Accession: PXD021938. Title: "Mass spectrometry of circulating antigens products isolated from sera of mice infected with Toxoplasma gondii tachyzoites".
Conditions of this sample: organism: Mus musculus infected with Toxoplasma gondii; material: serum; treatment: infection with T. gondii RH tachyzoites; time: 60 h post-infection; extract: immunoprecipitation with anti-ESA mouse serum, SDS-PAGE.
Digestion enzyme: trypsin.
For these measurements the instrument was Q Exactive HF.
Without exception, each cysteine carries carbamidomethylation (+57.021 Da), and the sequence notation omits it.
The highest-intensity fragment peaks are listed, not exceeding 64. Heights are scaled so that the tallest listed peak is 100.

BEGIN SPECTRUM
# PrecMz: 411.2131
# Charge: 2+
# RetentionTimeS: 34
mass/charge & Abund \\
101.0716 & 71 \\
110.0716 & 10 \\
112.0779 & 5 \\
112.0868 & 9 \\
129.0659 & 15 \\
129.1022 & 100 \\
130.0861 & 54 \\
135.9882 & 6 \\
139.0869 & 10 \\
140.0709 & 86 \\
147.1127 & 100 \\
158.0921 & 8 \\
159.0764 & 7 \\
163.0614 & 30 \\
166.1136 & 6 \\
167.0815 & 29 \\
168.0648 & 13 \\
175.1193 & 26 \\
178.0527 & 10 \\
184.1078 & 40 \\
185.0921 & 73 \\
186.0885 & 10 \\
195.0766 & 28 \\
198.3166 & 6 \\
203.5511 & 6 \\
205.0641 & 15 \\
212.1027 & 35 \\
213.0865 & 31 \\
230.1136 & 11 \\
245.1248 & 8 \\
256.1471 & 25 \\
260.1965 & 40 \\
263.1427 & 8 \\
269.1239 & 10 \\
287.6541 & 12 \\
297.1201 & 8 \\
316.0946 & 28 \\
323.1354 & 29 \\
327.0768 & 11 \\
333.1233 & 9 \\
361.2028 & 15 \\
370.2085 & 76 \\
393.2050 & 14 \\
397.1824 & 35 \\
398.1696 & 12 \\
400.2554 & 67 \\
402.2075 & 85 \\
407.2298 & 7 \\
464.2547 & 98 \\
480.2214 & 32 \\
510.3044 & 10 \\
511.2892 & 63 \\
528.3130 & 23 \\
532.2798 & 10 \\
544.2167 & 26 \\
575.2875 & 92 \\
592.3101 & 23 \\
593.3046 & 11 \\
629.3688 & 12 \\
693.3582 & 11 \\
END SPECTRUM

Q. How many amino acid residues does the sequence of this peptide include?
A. 7 amino acid residues.

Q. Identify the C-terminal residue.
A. K = lysine.

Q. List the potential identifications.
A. QTQGM[Oxidation]IK (very strong)

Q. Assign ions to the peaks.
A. a_1 at 101.0716 | y_1-18 at 129.1022 | y_1-17 at 130.0861 | y_1 at 147.1127 | internal QG-28 at 158.0921 | internal QG at 186.0885 | internal GM[Oxidation] at 205.0641 | b_2-18 at 212.1027 | b_2-17 at 213.0865 | b_2 at 230.1136 | y_2 at 260.1965 | internal QGM[Oxidation] at 333.1233 | b_4-18 at 397.1824 | b_4-17 at 398.1696 | y_4-64 at 400.2554 | prec-18^2+ at 402.2075 | y_3 at 407.2298 | y_4 at 464.2547 | y_5-64 at 528.3130 | b_5-18 at 544.2167 | y_5-17 at 575.2875 | y_5 at 592.3101 | y_6 at 693.3582

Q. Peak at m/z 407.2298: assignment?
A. m/z 407.2298 represents y_3, namely the last 3 residues (MIK), charge 1+.

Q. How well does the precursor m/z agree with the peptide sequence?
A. Taking 411.2129 as the calculated m/z, the error equals +0.4 ppm.

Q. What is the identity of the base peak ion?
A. m/z 147.1127, ion y_1, the last residue (K), charge 1+.